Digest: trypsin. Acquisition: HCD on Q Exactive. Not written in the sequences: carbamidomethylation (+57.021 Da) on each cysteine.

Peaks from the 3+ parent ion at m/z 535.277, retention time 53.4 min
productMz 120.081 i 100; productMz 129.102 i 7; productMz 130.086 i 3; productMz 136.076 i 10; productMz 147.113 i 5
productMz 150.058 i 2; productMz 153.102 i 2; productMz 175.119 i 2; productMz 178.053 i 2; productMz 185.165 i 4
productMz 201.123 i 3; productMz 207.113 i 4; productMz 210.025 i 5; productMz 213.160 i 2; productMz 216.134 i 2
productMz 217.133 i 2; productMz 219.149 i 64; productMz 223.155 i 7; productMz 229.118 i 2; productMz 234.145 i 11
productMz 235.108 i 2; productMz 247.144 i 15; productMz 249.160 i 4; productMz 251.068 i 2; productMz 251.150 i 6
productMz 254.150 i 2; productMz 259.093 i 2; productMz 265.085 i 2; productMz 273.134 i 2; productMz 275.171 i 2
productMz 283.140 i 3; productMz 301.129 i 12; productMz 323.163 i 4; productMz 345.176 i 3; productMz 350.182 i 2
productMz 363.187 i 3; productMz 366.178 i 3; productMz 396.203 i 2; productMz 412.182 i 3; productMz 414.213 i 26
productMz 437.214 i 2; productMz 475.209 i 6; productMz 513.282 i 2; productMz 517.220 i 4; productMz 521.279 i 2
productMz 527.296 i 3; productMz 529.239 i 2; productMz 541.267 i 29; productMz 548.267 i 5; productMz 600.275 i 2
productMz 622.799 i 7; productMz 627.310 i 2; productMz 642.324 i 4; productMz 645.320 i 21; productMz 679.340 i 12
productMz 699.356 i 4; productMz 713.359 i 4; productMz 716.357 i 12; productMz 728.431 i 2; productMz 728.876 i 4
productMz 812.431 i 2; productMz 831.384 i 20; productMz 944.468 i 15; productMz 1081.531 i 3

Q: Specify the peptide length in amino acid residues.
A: 14 residues long.

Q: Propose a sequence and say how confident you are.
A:
1. FVIYHIDAPGQESK | 99%

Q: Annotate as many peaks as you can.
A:
120.081,imm F
129.102,y(1)-H2O+
130.086,y(1)-NH3+
136.076,imm Y
147.113,y(1)+
185.165,VI-CO internal
201.123,ID-CO internal
213.160,VI internal
216.134,y(2)-H2O+
219.149,a(2)+
223.155,HI-CO internal
229.118,ID internal
234.145,y(2)+
247.144,b(2)+
251.150,HI internal
273.134,YH-CO internal
283.140,PGQ internal
301.129,YH internal
323.163,y(6)++
345.176,y(3)-H2O+
363.187,y(3)+
366.178,HID internal
412.182,PGQE internal
414.213,IYH internal
437.214,HIDA internal
513.282,VIYH internal
527.296,IYHI internal
529.239,YHID internal
541.267,y(10)++
548.267,y(5)+
622.799,y(11)++
627.310,y(6)-H2O+
645.320,y(6)+
679.340,y(12)++
716.357,y(7)+
728.876,y(13)++
831.384,y(8)+
944.468,y(9)+
1081.531,y(10)+

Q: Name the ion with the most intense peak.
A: At m/z 120.081: imm F, corresponding to the immonium ion of phenylalanine.

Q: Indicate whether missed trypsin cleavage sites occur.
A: Missed cleavages: none.

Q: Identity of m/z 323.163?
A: The identity of the m/z 323.163 peak is y(6)++: the last 6 residues (PGQESK), charge 2+.